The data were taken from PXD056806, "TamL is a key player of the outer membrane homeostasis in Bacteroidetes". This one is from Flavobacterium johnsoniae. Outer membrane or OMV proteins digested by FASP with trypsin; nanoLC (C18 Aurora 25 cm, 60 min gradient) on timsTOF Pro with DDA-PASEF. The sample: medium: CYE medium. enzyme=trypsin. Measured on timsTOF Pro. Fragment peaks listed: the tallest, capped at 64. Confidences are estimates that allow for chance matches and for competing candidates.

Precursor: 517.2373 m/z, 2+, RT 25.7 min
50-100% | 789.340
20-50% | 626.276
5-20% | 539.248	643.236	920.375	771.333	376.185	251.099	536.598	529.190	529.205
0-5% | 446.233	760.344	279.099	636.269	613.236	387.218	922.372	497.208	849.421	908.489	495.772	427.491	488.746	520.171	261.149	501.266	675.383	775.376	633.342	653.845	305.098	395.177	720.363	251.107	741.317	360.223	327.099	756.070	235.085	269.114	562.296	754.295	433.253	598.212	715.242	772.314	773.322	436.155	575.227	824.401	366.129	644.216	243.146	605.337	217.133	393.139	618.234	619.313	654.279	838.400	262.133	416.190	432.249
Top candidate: LMYSYDNK (almost certain)
Chemical formula: C46H68N10O15S
Share of listed intensity explained: 50%
Cleavages seen: 6 of 7
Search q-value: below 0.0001
Protein match: TonB-linked outer membrane protein, SusC/RagA family (SAMN05444388_11739, A0A1M5VFT2)
Residues: 566-573
Species: Flavobacterium johnsoniae
Measured neutral mass: 1032.460 Da
Annotated peaks: 376.19 = y3+ | 539.25 = y4+ | 626.28 = y5+ | 789.34 = y6+ | 395.18 = y6++ | 920.38 = y7+ | 773.32 = b6+ | 243.15 = y2-H2O+ | 771.33 = y6-H2O+ | 772.31 = y6-NH3+ | 217.13 = a2+ | 279.10 = int YD | 366.13 = int SYD | 393.14 = int YDN